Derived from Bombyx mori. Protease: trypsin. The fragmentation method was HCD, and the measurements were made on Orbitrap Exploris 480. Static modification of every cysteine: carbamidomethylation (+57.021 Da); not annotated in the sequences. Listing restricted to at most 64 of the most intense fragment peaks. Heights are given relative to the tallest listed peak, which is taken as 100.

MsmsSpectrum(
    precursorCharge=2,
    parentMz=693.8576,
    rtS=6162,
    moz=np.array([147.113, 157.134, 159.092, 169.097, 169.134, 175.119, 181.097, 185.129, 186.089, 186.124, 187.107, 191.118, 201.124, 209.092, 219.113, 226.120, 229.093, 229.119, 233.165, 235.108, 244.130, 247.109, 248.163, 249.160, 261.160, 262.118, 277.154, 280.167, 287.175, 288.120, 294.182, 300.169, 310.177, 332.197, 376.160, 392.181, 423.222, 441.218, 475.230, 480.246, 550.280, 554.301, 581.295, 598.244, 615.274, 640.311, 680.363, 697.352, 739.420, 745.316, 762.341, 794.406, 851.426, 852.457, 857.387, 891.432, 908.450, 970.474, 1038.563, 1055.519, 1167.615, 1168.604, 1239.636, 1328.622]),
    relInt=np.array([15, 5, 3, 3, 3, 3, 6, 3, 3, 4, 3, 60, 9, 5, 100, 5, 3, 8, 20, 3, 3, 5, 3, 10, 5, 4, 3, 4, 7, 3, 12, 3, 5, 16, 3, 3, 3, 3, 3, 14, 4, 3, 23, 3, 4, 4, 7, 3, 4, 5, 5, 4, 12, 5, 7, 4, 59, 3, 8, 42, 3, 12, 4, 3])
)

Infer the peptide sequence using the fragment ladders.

Neutral mass 1385.701 Da (precursor m/z 693.8576, 2+).

y ladder (C-terminus first), start = water + proton (19.018):
y1 147.113: +128.095 = K
y2 294.182: +147.069 = F
y3 423.222: +129.040 = E
y4 480.246: +57.024 = G
y5 581.295: +101.049 = T
y6 680.363: +99.068 = V
y7 794.406: +114.043 = N
y8 851.426: +57.020 = G
y9 908.450: +57.024 = G
y10 1055.519: +147.069 = F
y11 1168.604: +113.085 = L/I
y12 1239.636: +71.032 = A
Last y ion to MH+: 147.07 = F

Series: b; read from: N-terminus; start: a proton (1.007):
b2 219.113: +218.106 = a gap that fits A + F (order open)
b3 332.197: +113.084 = L/I

Peptide matched to the spectrum: FALFGGNVTGEFK, computed mass 1385.698 Da. Telling L from I takes more than these masses.

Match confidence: firm
Matched peaks: 219.11 is b2, 191.12 is a2, 908.45 is y9, 1055.52 is y10, 581.30 is y5, 233.17 is LF-CO internal, 332.20 is b3, 147.11 is y1, 480.25 is y4, 294.18 is y2, 1168.60 is y11, 851.43 is y8, 201.12 is VT internal, 680.36 is y6, 157.13 is AL-CO internal, 261.16 is LF internal, 794.41 is y7, 262.12 is FGG internal, 1239.64 is y12, 288.12 is TGE internal, 277.15 is y2-NH3, 423.22 is y3, 185.13 is AL internal, 376.16 is FGGN internal, 229.09 is GGN internal